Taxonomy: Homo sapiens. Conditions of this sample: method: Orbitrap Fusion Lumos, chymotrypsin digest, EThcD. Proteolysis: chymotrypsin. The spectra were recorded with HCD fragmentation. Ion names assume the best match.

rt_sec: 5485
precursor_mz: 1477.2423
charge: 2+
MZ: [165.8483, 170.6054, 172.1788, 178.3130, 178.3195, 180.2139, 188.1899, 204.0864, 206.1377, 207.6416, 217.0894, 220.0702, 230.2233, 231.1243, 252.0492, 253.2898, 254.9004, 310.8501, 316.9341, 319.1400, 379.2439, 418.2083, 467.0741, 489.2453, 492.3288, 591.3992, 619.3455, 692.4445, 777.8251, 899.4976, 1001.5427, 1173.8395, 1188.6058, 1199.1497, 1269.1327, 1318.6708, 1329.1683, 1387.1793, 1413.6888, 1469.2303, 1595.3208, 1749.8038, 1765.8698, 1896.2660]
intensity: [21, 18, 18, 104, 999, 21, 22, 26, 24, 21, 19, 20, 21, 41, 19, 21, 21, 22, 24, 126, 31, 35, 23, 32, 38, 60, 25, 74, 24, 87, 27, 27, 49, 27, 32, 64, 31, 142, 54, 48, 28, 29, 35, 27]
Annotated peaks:
m/z 319.1400: y2
m/z 418.2083: y3
m/z 489.2453: y4
m/z 899.4976: y8
m/z 1188.6058: y11
m/z 379.2439: b3
m/z 492.3288: b4
m/z 591.3992: b5
m/z 692.4445: b6
m/z 1765.8698: b16
Matches: {"KHLIVTPSGC[+57.0215]GEQNMIGMTPTVIAVHY": "90%"}
Modifications: carbamidomethylation on C10 | Chemical formula: C129H209N35O38S3 | Theoretical neutral mass: 2952.4660 Da | Precursor error: +1.4 ppm | Bond coverage: 9 of 26 | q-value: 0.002